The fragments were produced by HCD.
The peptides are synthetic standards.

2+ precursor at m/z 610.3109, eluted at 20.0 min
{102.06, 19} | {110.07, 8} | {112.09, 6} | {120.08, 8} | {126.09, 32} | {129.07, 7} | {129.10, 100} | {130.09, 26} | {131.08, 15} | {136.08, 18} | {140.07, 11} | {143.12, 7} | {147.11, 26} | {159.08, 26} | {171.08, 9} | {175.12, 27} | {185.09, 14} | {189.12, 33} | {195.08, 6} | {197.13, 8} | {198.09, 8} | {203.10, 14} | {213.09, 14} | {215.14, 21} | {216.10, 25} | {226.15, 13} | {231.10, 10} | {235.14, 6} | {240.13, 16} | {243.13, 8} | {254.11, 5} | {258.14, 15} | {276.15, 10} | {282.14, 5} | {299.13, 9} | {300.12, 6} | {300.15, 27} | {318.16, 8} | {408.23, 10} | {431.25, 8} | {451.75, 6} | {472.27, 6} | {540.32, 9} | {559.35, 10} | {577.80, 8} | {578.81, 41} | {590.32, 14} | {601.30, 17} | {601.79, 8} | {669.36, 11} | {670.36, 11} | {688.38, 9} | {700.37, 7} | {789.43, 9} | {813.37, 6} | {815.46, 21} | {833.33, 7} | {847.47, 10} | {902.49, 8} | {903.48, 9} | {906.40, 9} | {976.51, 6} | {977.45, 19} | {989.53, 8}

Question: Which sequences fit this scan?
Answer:
- ETSSPKSNLEK	99%

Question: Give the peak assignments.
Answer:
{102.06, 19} a(1) | {110.07, 8} ? | {112.09, 6} ? | {120.08, 8} ? | {126.09, 32} ? | {129.07, 7} ? | {129.10, 100} y(1)-H2O | {130.09, 26} y(1)-NH3 | {131.08, 15} ? | {136.08, 18} ? | {140.07, 11} ? | {143.12, 7} ? | {147.11, 26} y(1) | {159.08, 26} ? | {171.08, 9} ? | {175.12, 27} ? | {185.09, 14} ? | {189.12, 33} ? | {195.08, 6} ? | {197.13, 8} ? | {198.09, 8} ? | {203.10, 14} a(2) | {213.09, 14} b(2)-H2O | {215.14, 21} ? | {216.10, 25} ? | {226.15, 13} ? | {231.10, 10} b(2) | {235.14, 6} ? | {240.13, 16} ? | {243.13, 8} ? | {254.11, 5} ? | {258.14, 15} y(2)-H2O | {276.15, 10} y(2) | {282.14, 5} ? | {299.13, 9} ? | {300.12, 6} b(3)-H2O | {300.15, 27} ? | {318.16, 8} ? | {408.23, 10} y(7)^2+ | {431.25, 8} ? | {451.75, 6} y(8)^2+ | {472.27, 6} ? | {540.32, 9} int. PKSNL | {559.35, 10} ? | {577.80, 8} ? | {578.81, 41} ? | {590.32, 14} y(5) | {601.30, 17} prec-H2O^2+ | {601.79, 8} ? | {669.36, 11} int. PKSNLE | {670.36, 11} ? | {688.38, 9} ? | {700.37, 7} ? | {789.43, 9} ? | {813.37, 6} b(8)-H2O | {815.46, 21} y(7) | {833.33, 7} ? | {847.47, 10} ? | {902.49, 8} y(8) | {903.48, 9} ? | {906.40, 9} ? | {976.51, 6} ? | {977.45, 19} ? | {989.53, 8} y(9)

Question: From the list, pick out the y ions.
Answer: y1, y2, y5, y7, y8 and y9.

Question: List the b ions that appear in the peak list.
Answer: b2.

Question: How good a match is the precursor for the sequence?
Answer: -1.6 ppm, based on a calculated m/z of 610.3119.

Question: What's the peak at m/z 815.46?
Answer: Ion y(7) is the peak at m/z 815.46: the last 7 residues (PKSNLEK), charge 1+.